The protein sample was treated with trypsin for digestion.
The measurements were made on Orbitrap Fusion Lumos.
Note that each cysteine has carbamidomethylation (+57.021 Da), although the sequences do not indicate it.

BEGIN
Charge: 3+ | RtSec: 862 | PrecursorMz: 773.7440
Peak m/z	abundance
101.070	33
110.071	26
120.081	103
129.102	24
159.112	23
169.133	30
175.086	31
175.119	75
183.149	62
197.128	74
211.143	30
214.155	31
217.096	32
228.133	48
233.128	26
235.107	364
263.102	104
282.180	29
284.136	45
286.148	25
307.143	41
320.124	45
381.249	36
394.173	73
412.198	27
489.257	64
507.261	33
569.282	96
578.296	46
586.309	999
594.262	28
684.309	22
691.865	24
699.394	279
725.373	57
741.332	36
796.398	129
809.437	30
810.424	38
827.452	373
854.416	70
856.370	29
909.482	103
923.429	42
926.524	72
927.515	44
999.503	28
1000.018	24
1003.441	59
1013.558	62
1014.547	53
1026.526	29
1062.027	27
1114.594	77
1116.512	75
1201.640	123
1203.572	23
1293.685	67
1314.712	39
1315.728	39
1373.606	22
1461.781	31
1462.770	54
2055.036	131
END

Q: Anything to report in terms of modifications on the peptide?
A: None to report.

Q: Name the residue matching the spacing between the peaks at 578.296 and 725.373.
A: Gap: 147.077 | Match: phenylalanine (F) | Residue mass: 147.068

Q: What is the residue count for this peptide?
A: Its length is 21 residues.

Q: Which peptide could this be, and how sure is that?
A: VPIAVCEKEPSSIIAFALSCK
P(correct): 99%
Runners-up: none

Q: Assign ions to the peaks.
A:
120.081  imm. F
129.102  y1-H2O
169.133  a2
197.128  b2
307.143  y2
381.249  b4
394.173  y3
507.261  y4
578.296  y5
725.373  y6
796.398  y7
909.482  y8
1026.526  b9
1293.685  y12

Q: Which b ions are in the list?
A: b2, b4 and b9.